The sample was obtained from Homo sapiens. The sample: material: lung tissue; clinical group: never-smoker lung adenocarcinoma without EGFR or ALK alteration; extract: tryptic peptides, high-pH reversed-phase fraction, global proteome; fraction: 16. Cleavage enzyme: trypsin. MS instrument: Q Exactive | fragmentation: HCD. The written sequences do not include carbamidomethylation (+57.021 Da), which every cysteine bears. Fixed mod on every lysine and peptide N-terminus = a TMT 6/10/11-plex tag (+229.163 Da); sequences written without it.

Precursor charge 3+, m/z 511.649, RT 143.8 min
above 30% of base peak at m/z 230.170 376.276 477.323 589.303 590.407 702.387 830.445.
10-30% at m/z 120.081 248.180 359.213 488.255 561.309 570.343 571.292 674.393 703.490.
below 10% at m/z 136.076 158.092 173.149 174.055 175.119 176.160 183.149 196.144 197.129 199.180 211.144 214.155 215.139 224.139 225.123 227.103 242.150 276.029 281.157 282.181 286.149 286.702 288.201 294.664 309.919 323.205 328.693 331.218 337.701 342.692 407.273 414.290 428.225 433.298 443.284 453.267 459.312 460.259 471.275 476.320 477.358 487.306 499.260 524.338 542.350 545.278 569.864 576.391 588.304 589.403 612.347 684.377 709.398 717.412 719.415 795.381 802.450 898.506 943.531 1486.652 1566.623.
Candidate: EETIQIITK (prob. 99%)
Calculated monoisotopic mass: 1531.9227 Da | Share of listed intensity explained: 77% | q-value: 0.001 | From protein: Ubiquitin carboxyl-terminal hydrolase 25 (USP25, Q9UHP3) | Residues whose order the peaks leave open: none
Assigned peaks: 197.129: internal TI-H2O; 214.155: internal IQ-CO; 215.139: internal TI; 230.170: cleaved tag; 242.150: internal IQ; 286.702: y3-H2O²⁺; 331.218: a1; 359.213: b1; 376.276: y1; 407.273: y5-H2O²⁺; 459.312: y2-H2O; 460.259: a2; 477.323: y2; 488.255: b2; 561.309: a3; 571.292: b3-H2O; 589.303: b3; 590.407: y3; 674.393: a4; 684.377: b4-H2O; 702.387: b4; 703.490: y4; 802.450: a5; 830.445: b5; 943.531: b6